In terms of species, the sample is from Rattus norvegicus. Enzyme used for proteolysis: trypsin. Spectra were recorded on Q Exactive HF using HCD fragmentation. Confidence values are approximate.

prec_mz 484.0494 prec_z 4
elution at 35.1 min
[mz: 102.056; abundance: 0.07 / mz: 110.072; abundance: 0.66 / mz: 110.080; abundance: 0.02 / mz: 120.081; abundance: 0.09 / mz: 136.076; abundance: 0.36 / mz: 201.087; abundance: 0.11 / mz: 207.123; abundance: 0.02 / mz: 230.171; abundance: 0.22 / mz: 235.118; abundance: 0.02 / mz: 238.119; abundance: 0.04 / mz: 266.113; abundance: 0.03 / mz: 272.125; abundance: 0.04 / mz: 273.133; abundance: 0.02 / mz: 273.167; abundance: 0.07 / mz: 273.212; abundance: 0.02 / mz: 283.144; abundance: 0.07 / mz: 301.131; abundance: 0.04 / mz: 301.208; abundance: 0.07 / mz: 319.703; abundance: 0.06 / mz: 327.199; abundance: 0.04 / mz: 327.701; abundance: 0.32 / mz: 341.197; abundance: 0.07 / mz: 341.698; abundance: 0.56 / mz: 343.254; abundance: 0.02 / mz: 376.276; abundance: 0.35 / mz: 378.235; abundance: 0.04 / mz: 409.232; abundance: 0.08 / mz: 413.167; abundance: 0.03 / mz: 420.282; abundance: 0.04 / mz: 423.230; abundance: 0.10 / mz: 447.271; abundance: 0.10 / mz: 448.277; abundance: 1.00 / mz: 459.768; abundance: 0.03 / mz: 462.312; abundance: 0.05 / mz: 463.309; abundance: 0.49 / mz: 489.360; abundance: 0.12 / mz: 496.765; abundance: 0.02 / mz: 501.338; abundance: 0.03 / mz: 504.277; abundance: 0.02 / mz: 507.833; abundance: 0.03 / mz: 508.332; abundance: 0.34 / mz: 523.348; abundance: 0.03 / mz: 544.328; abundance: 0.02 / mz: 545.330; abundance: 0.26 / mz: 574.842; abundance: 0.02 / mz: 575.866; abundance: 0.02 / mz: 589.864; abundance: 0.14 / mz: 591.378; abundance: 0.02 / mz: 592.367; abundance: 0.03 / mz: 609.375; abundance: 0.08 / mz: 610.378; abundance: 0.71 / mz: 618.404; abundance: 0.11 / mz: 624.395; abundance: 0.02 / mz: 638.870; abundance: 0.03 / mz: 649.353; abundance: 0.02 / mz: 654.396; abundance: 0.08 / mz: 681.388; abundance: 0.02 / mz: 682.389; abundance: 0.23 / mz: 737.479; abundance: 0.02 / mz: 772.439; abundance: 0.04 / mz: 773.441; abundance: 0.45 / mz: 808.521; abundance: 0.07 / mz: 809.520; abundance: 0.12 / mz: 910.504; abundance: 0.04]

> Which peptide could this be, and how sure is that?
(+229.16)-K(+229.16)ISLDYHEIK(+229.16)
Estimated probability: 98%

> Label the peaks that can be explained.
102.056 imm(E)
110.072 imm(H)
136.076 imm(Y)
230.171 whole tag
376.276 y1
378.235 y4++
459.768 y5++
489.360 y2
508.332 b5++
589.864 b6++
618.404 y3

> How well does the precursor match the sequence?
The theoretical value, m/z 484.0486, yields a relative error of +1.7 ppm.